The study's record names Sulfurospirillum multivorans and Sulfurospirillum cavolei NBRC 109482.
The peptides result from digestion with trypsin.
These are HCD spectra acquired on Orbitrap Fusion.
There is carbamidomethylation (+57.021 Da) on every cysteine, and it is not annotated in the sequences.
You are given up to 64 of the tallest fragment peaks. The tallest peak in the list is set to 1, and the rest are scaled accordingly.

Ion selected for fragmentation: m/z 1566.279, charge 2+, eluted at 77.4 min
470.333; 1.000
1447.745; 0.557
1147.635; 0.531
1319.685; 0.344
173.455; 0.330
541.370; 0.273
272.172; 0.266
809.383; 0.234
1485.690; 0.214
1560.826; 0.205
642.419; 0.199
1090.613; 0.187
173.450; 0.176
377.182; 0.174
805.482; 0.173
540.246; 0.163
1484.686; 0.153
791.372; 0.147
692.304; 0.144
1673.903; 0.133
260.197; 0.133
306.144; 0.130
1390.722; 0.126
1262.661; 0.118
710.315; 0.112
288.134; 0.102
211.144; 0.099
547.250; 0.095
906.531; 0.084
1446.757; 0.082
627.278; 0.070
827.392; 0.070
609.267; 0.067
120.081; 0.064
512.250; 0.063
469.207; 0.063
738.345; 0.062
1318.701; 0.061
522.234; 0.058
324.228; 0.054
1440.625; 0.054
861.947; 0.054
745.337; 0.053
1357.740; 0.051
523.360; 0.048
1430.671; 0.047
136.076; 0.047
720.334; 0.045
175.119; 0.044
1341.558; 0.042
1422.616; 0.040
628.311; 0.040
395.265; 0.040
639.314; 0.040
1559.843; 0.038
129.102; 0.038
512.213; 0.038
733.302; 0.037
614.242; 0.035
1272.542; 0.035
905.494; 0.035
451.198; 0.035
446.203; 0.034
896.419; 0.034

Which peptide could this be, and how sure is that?
#1 ASFAYSTVSDDQSVLLGAGN(+0.98)GPSTYTAPLIK, probability 99%

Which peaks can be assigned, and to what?
260.197 y2, 470.333 y4, 541.370 y5, 642.419 y6, 805.482 y7, 906.531 y8, 1090.613 y10, 1147.635 y11, 1262.661 y12, 1319.685 y13, 1390.722 y14, 1447.745 y15, 1560.826 y16, 1673.903 y17, 306.144 b3, 377.182 b4, 540.246 b5, 627.278 b6, 827.392 b8, 1272.542 b12, 129.102 y1-H2O, 288.134 b3-H2O, 522.234 b5-H2O, 609.267 b6-H2O, 710.315 b7-H2O, 809.383 b8-H2O, 896.419 b9-H2O, 1341.558 b13-H2O, 1440.625 b14-H2O, 512.250 a5, 211.144 int. PL, 324.228 int. PLI, 395.265 int. APLI, 469.207 int. SFAY, 120.081 imm(F), 136.076 imm(Y)